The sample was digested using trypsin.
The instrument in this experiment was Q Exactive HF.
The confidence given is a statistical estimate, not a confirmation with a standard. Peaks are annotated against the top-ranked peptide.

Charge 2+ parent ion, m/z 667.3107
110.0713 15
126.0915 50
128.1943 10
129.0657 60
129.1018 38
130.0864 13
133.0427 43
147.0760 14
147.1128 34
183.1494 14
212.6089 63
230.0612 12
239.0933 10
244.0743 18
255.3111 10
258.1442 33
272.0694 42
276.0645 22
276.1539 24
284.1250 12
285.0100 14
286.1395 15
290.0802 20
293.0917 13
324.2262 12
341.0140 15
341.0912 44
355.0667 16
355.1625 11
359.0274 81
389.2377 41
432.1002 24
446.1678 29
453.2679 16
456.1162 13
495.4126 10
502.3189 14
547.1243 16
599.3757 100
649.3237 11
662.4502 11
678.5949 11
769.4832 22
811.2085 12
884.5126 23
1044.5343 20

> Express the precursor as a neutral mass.
Take the m/z, subtract 1.00728, multiply what remains by 2, and you get 1332.607 Da.

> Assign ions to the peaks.
147.1128 = y1, 276.1539 = y2, 389.2377 = y3, 502.3189 = y4, 599.3757 = y5, 769.4832 = y6, 884.5126 = y7, 1044.5343 = y8, 290.0802 = b2, 129.1018 = y1-H2O, 130.0864 = y1-NH3, 258.1442 = y2-H2O, 272.0694 = b2-H2O, 432.1002 = b3-H2O, 547.1243 = b4-H2O, 324.2262 = internal-PLL, 446.1678 = internal-C[Carbamidomethyl]DK[Acetyl], 453.2679 = internal-PLLE, 126.0915 = Imm-K(ac)-NH3, 133.0427 = Imm-C(cam)

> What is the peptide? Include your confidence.
EC[Carbamidomethyl]C[Carbamidomethyl]DK[Acetyl]PLLEK
Estimated confidence: 0.99

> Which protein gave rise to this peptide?
Albumin (ALB, P02769, Bos taurus), residues 300 to 309.

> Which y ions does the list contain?
y1, y2, y3, y4, y5, y6, y7 and y8.

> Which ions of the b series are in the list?
b2.